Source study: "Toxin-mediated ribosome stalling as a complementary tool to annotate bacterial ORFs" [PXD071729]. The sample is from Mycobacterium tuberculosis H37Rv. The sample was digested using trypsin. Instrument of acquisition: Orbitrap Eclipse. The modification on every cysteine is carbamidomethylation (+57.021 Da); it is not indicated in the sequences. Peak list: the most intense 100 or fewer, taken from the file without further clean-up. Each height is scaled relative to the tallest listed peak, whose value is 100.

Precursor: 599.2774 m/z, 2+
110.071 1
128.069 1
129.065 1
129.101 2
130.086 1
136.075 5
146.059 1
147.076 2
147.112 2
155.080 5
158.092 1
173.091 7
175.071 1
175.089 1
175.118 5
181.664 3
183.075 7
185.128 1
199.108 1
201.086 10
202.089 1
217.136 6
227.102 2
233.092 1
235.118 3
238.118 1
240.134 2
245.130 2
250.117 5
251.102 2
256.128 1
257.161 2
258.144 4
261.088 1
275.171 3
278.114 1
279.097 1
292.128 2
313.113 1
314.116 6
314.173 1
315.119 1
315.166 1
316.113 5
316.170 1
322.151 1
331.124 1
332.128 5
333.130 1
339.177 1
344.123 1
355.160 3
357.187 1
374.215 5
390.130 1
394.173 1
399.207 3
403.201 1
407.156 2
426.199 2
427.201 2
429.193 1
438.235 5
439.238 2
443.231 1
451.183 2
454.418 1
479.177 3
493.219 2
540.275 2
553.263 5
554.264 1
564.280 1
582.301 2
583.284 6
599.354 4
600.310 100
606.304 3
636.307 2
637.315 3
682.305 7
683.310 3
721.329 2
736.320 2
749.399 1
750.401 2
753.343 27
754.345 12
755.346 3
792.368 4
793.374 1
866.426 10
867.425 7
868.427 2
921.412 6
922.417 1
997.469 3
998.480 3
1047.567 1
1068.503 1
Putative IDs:
  EAMIAEDYQK, probability 99%
Mods: none; Chemical formula: C51H80N12O19S; Matched intensity: 44%; Backbone bonds with an ion: 9 of 9; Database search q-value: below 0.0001; Stretches of unproven order: none
Peak identities: y1 (147.11) | y2 (275.17) | y3 (438.24) | y4 (553.26) | y5 (682.31) | y6 (753.34) | y7 (866.43) | y8 (997.47) | y9 (1068.50) | b2 (201.09) | b3 (332.13) | y1-18 (129.10) | y1-17 (130.09) | y2-18 (257.16) | y2-17 (258.14) | y6-17 (736.32) | b2-18 (183.08) | b3-18 (314.12) | a2 (173.09) | int. IA (185.13) | int. MI-28 (217.14) | int. MI (245.13) | int. DY-28 (251.10) | int. DY (279.10) | int. YQ (292.13) | int. IAE (314.17) | int. AED (316.11) | int. AMI (316.17) | int. AEDY (479.18) | immonium Y (136.08) | b2 13C (202.09) | b3-18 13C (315.12) | b3 13C (333.13) | y3 13C (439.24) | y4 13C (554.26) | y5 13C (683.31) | y6 13C (754.35) | y6 13C2 (755.35) | y7 13C (867.43) | y7 13C2 (868.43) | y8 13C (998.48)
Probably co-isolated: NYEADLSACR, charge 2, m/z 599.76; its peaks: y1 (175.12) | b2 (278.11) | b3 (407.16) | y4 (493.22) | y5 (606.30) | y6 (721.33) | y7 (792.37) | y8 (921.41)